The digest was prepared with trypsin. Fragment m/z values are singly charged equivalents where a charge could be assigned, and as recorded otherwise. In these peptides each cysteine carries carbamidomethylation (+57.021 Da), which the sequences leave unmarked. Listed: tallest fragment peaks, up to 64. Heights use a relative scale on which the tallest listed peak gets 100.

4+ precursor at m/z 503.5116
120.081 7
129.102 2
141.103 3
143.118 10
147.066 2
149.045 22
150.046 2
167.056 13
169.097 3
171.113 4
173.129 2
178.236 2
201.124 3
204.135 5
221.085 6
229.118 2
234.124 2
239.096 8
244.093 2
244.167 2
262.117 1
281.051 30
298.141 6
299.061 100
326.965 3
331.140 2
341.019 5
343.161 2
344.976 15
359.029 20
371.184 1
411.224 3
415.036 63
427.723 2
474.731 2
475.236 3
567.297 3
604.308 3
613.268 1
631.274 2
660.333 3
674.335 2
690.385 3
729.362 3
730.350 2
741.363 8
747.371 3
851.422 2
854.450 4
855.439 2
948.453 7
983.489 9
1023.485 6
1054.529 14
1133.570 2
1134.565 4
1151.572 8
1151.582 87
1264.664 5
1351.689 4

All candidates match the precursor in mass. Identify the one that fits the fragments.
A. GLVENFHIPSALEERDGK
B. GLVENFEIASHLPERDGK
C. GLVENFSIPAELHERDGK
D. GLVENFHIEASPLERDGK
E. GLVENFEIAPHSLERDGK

GLVENFSIPAELHERDGK (C). b and y ion matches: 5 for A, 5 for B, 14 for C, 5 for D and 5 for E.

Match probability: 99%
Fragment annotation: 120.081 [F immonium], 129.102 [y1-H2O], 143.118 [a2], 171.113 [b2], 204.135 [y2], 298.141 [int PAE], 343.161 [int VEN], 371.184 [y6²⁺], 411.224 [int IPAE], 427.723 [y7²⁺], 567.297 [y10-H2O²⁺], 604.308 [y5], 660.333 [b6], 729.362 [b7-H2O], 730.350 [b7-NH3], 741.363 [y6], 747.371 [b7], 854.450 [y7], 983.489 [y8], 1054.529 [y9], 1133.570 [y10-H2O], 1134.565 [y10-NH3], 1151.582 [y10], 1264.664 [y11], 1351.689 [y12]